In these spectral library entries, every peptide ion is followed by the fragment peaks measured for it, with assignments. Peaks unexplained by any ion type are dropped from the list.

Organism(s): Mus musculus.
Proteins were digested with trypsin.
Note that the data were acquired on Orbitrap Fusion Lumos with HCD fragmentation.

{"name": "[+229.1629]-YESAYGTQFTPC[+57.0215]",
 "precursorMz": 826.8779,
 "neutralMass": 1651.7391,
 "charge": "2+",
 "data": [[120.081, 20.1, "F immonium"], [136.076, 15.8, "Y immonium"], [179.048, 43.1, "y1"], [212.103, 3.9, "internal TQ-H2O"], [230.113, 3.4, "internal TQ"], [230.170, 22.8, "cleaved tag"], [276.101, 100.0, "y2"], [365.238, 3.7, "a1"], [377.149, 4.9, "y3"], [393.233, 7.8, "b1"], [494.281, 3.9, "a2"], [522.276, 17.3, "b2"], [581.313, 4.8, "a3"], [609.308, 22.1, "b3"], [652.350, 12.0, "a4"], [662.334, 6.2, "b4-H2O"], [680.345, 46.8, "b4"], [815.413, 9.2, "a5"], [843.408, 23.1, "b5"], [844.411, 24.5, "b5 isotope"], [900.429, 18.6, "b6"], [973.483, 6.1, "a7"], [983.466, 7.6, "b7-H2O"], [1001.480, 12.3, "b7"], [1101.539, 3.6, "a8"], [1111.526, 4.5, "b8-H2O"], [1129.536, 13.7, "b8"]]}
ID confidence: 0.99

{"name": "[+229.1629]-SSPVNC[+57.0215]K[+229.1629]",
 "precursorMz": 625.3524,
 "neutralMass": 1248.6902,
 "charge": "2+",
 "data": [[230.170, 100.0, "cleaved tag"], [289.207, 13.5, "a1"], [317.202, 38.8, "b1"], [376.239, 23.2, "a2"], [376.276, 30.8, "y1"], [386.224, 7.9, "b2-H2O"], [404.234, 48.9, "b2"], [423.739, 5.7, "y5++"], [467.255, 3.5, "y6++"], [483.277, 4.1, "b3-H2O"], [501.288, 3.6, "b3"], [536.307, 24.2, "y2"], [572.361, 12.2, "a4"], [600.355, 25.7, "b4"], [616.347, 17.2, "p-H2O++"], [616.839, 19.5, "p-NH3++"], [633.323, 6.3, "y3-NH3"], [650.349, 53.0, "y3"], [686.404, 4.2, "a5"], [714.399, 22.0, "b5"], [749.418, 12.7, "y4"], [846.470, 82.9, "y5"], [874.428, 11.0, "b6"], [933.502, 44.4, "y6"]]}
ID confidence: 0.99

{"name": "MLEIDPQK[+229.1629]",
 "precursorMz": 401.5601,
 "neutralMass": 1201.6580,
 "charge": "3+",
 "data": [[185.092, 3.1, "internal DP-CO"], [198.124, 1.9, "internal PQ-CO"], [213.087, 2.5, "internal DP"], [215.139, 26.3, "internal LE-CO"], [217.137, 97.0, "a2"], [225.123, 10.7, "internal LE-H2O"], [226.119, 7.1, "internal PQ"], [229.118, 2.1, "internal ID"], [230.170, 32.0, "cleaved tag"], [243.134, 21.0, "internal LE"], [244.157, 1.7, "y2-NH3++"], [245.132, 43.0, "b2"], [292.684, 15.5, "y3-NH3++"], [301.197, 9.3, "y3++"], [326.171, 1.2, "internal IDP"], [340.150, 9.4, "internal EID-H2O"], [356.164, 1.8, "b3-H2O"], [356.218, 1.7, "internal LEI"], [358.161, 3.0, "internal EID"], [359.249, 2.8, "y1-NH3"], [374.174, 26.5, "b3"], [376.276, 100.0, "y1"], [471.245, 1.7, "internal LEID"], [486.324, 4.0, "y2-H2O"], [487.308, 71.6, "y2-NH3"], [504.334, 43.6, "y2"], [584.360, 2.4, "y3-NH3"], [601.387, 21.3, "y3"]]}
ID confidence: 0.95

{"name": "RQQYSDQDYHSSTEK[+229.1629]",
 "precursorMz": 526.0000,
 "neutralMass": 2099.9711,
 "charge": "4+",
 "data": [[136.076, 96.7, "Y immonium"], [203.066, 7.3, "internal SD"], [207.116, 5.3, "b3++"], [225.098, 6.2, "internal HS"], [230.170, 12.4, "cleaved tag"], [244.092, 10.2, "internal DQ"], [285.167, 31.4, "b2"], [301.130, 14.3, "internal YH"], [359.120, 8.6, "internal DQD"], [376.276, 46.4, "y1"], [380.672, 6.0, "b6-H2O++"], [385.231, 34.6, "a3"], [388.162, 5.8, "internal YHS"], [396.199, 8.0, "b3-NH3"], [407.155, 5.8, "internal QDY"], [413.226, 100.0, "b3"], [416.157, 10.5, "internal DYH"], [450.244, 11.2, "y6-H2O++"], [459.248, 22.5, "y6++"], [487.307, 5.0, "y2-H2O"], [505.319, 27.0, "y2"], [548.294, 26.7, "a4"], [559.261, 7.6, "b4-NH3"], [576.289, 27.1, "b4"], [598.293, 11.8, "y8++"], [606.366, 15.5, "y3"], [653.316, 4.9, "y9-H2O++"], [653.810, 18.7, "y9-NH3++"], [663.322, 11.3, "b5"], [693.398, 42.7, "y4"], [719.837, 10.9, "y10++"], [762.419, 9.6, "y5-H2O"], [778.348, 17.2, "b6"], [780.430, 83.5, "y5"], [917.489, 18.2, "y6"], [1021.432, 5.2, "b8"], [1184.495, 5.4, "b9"]]}
ID confidence: 0.99